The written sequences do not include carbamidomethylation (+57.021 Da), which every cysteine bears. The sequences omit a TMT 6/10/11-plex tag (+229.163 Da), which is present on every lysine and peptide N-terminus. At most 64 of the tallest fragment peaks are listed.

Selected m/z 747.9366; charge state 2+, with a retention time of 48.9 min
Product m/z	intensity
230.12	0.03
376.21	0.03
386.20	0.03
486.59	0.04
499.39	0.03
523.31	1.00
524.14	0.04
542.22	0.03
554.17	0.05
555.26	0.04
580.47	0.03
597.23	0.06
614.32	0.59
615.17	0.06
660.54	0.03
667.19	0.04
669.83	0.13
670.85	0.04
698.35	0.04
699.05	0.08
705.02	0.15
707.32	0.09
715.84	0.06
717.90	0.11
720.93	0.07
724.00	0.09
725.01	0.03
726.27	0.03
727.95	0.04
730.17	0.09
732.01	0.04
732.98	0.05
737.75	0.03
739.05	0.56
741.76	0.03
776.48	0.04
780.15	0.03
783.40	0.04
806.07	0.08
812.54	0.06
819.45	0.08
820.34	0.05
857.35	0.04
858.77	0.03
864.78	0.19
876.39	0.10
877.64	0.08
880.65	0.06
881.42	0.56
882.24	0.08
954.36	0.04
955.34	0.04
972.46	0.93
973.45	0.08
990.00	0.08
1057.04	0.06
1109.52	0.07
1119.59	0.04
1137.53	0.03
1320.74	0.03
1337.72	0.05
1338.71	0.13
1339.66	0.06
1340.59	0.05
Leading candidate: RLDGSVDFK (98%)
Mods: only the fixed ones
Elemental formula: C61[13C]8H113N15[15N]2O19
Calculated monoisotopic mass: 1493.8608 Da
Precursor error: -1.4 ppm
Explained intensity: 60%
From protein: Fibrinogen gamma chain (FGG, P02679)
Residues: 223-231
Protein's organism: Homo sapiens
Neutral mass: 1493.859 Da
Residues the ladder does not order: G4-V6
Explained peaks: 376.21 (y1+); 386.20 (b1+); 499.39 (b2+); 523.31 (y2+); 524.14 (y2+ M+1); 597.23 (b3-NH3+); 614.32 (b3+); 615.17 (b3+ M+1); 739.05 (precursor-H2O++); 857.35 (b6+); 881.42 (y6+); 882.24 (y6+ M+1); 954.36 (b7-H2O+); 972.46 (b7+); 973.45 (b7+ M+1); 1109.52 (y8+); 1119.59 (b8+)

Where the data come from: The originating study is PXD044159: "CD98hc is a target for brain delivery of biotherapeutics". Origin (species): Homo sapiens. Enzymatic digestion was performed using trypsin. Instrument: Orbitrap Fusion; fragmentation: CID. Fragments were measured at unit resolution, so match them within 0.5 m/z.